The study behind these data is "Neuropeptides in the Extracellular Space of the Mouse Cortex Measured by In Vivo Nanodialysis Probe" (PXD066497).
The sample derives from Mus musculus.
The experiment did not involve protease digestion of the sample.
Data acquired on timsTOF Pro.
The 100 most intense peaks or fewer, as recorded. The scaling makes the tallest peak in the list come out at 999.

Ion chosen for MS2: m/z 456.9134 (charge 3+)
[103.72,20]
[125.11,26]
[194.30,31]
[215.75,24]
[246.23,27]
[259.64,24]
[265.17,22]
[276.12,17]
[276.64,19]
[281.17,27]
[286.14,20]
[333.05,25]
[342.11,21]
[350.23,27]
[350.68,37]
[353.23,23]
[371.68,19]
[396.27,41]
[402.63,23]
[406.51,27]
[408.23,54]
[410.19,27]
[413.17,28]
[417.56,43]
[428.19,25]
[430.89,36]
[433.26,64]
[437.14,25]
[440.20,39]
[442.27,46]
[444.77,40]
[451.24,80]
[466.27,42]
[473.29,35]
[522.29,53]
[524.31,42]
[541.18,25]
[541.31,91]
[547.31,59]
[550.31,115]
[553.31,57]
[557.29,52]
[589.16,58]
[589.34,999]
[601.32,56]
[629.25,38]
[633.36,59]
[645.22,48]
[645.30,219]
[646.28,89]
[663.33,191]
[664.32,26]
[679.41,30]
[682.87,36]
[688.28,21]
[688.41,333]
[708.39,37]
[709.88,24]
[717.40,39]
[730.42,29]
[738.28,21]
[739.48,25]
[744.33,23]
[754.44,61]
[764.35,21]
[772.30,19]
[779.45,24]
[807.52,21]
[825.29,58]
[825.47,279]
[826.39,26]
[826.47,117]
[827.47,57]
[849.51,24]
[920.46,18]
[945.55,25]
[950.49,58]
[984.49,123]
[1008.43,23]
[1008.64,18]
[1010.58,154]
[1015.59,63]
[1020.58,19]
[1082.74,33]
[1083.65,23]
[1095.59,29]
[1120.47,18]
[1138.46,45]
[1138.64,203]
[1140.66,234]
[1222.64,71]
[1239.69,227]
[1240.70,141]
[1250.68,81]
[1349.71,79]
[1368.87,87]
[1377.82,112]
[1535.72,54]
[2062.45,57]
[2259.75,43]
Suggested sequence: ETGAGKHVPRAVF
Posterior probability: 99%
Mods: none | Monoisotopic mass: 1367.7310 Da | Share of listed intensity explained: 40% | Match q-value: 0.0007 | Observed mass: 1367.718 Da | Residues the ladder does not order: G5-K6, P9-F13
Peak identities: y5 at 589.34 | y6 at 688.41 | y7 at 825.47 | y9 at 1010.58 | y10^2+ at 541.31 | y11 at 1138.64 | y12 at 1239.69 | parent-NH3^3+ at 451.24 | internal VPR at 353.23 | y7 13C at 826.47 | y7 13C2 at 827.47 | y12 13C at 1240.70